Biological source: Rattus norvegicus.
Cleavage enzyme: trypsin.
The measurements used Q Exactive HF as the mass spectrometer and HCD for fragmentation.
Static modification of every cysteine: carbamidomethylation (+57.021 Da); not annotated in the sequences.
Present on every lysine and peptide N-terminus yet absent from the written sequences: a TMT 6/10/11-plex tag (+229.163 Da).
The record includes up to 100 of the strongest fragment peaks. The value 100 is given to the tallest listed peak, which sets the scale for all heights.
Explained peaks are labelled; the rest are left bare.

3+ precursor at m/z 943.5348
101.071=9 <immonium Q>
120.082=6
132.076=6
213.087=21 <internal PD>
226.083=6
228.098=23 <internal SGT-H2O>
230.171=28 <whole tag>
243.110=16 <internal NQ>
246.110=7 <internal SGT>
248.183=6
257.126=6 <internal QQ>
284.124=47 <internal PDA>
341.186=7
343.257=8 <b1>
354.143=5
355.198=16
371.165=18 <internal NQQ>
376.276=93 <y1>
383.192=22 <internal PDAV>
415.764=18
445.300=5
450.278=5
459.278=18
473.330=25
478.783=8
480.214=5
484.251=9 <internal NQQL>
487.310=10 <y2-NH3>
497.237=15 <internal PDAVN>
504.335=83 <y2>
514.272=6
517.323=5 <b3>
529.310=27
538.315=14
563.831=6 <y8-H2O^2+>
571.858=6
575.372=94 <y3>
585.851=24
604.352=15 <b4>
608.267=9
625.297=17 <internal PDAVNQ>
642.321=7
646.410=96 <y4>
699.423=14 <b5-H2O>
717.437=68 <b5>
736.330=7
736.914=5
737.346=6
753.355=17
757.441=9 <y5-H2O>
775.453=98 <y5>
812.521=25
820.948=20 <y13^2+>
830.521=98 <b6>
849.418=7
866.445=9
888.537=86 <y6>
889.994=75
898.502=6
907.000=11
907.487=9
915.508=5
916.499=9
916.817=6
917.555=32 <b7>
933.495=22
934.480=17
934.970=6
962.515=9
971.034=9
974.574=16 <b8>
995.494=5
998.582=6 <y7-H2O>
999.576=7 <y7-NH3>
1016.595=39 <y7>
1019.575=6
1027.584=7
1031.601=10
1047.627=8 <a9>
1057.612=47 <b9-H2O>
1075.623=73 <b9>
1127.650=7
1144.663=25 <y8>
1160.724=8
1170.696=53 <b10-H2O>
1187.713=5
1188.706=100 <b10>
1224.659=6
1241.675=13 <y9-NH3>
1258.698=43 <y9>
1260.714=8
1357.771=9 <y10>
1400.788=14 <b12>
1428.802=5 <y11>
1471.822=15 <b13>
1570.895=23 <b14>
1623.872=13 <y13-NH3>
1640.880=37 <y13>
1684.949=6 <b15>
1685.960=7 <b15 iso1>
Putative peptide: LSSSLISGTLPDAVNQQLEAAQK
Conf.: secure
Lower-ranked matches: none
Molecular formula: C117[13C]8H212N30[15N]2O41
Monoisotopic mass: 2827.5697 Da
Mass error: +4.6 ppm
Bond coverage: 20 of 22
Precursor neutral mass: 2827.583 Da